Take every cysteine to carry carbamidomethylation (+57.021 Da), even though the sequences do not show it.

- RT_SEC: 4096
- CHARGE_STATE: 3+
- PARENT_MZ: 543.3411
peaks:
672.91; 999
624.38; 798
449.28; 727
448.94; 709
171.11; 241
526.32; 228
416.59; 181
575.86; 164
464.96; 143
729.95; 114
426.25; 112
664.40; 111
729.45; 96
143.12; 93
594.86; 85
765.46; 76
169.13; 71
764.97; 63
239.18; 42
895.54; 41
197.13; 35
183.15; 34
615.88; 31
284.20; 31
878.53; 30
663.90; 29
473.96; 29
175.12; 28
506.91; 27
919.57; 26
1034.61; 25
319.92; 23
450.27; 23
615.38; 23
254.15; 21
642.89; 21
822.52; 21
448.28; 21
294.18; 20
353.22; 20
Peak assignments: y1 +R at 175.12, y4 +PPG at 426.25, y8²⁺ at 448.28, y10²⁺ +GV at 526.32, y11²⁺ +V at 575.86, y12²⁺ +P at 624.38, y13²⁺ +P at 672.91, y13³⁺ at 448.94, y14²⁺ +L at 729.45, y15²⁺ +A at 764.97, b2 +VA at 171.11, b3 +L at 284.20, y8-NH3 at 878.53, y10-NH3 at 1034.61, y12-H2O²⁺ at 615.38, y12-NH3²⁺ at 615.88, y13-H2O²⁺ at 663.90, y13-NH3²⁺ at 664.40, a2 at 143.12, int. PV-CO at 169.13, int. PV at 197.13, int. PVG at 254.15, int. PPV at 294.18, int. PVGV at 353.22, int. PPVGV at 450.27, y13³⁺ isotope at 449.28, y14²⁺ isotope at 729.95
Possible sequences:
#1 VALPPVGVLSLRPPGR, 99%
Modifications: none
Molecular formula: C75H130N22O18
Theoretical neutral mass: 1626.9933 Da
Matched intensity: 87%
Bond coverage: 9 of 15
Measured neutral mass: 1627.001 Da
Order taken from the database: G7-V8, L9-R12, P13-G15

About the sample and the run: The sample was taken from Homo sapiens. For these spectra the fragmentation method was HCD.